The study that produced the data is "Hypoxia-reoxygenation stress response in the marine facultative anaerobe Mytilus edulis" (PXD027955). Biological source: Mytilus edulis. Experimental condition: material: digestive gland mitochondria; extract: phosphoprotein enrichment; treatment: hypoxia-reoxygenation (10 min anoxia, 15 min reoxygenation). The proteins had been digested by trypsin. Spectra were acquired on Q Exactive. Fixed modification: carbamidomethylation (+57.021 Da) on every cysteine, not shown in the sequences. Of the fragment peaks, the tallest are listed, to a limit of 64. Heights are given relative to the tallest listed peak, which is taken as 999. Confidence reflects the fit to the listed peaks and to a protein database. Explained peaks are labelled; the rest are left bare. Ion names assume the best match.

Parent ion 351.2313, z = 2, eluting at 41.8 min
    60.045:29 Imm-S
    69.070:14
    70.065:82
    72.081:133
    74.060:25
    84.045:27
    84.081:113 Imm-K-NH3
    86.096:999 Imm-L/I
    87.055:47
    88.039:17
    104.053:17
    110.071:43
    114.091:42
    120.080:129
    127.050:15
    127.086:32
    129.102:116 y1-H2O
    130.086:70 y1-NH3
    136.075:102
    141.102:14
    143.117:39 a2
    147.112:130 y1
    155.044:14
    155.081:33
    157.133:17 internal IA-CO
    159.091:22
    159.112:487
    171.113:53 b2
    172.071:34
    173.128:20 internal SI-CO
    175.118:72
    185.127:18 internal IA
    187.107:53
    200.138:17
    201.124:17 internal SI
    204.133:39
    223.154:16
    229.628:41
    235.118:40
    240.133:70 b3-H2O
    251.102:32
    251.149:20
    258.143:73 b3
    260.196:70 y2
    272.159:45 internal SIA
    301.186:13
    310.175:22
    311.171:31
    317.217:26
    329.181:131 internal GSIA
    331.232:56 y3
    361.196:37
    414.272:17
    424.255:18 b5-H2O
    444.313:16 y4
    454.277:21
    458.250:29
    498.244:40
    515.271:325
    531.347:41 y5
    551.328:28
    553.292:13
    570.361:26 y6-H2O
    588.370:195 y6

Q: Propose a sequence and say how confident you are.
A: LGSIAIK, probability 99%

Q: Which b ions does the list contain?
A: b2 and b3.

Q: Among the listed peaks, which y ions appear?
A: y1, y2, y3, y4, y5 and y6.

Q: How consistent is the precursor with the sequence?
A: The expected m/z is 351.2314, making the error -0.4 ppm.

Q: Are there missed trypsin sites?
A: No missed sites.